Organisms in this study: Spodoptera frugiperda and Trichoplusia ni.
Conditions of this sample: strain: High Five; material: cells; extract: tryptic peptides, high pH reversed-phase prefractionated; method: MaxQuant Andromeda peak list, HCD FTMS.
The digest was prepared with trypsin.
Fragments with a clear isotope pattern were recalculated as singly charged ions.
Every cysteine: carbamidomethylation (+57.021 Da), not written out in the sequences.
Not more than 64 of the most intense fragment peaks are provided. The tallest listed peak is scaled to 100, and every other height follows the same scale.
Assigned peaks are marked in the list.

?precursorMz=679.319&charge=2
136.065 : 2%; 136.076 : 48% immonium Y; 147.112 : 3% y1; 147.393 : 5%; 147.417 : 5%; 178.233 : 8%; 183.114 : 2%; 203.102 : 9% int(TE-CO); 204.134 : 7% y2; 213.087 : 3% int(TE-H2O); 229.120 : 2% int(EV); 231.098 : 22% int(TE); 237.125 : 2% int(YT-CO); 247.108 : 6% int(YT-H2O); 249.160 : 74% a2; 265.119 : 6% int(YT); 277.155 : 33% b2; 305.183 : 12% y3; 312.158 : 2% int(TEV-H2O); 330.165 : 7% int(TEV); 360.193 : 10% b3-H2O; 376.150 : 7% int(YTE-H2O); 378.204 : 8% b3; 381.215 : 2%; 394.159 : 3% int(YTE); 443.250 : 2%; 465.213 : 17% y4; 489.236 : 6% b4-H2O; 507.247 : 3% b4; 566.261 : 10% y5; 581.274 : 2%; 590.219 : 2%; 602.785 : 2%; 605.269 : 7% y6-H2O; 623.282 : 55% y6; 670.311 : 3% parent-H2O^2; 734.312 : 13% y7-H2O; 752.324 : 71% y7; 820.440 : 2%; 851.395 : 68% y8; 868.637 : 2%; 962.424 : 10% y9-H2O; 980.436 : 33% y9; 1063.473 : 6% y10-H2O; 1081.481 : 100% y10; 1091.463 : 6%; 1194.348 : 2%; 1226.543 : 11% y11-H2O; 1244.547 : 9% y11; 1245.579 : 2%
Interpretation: LYTEVEGTCTGK, probability 0.99
Chemical formula: C57H92N14O22S | Calculated monoisotopic mass: 1356.6231 Da | Explained intensity: 94% | Bond coverage: 11 of 11 | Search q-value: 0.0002 | From protein: DNA-directed RNA polymerase II subunit RPB7 (LOC118275870, A0A2H1V319) | Residues: 30-41 | Residues the ladder does not order: none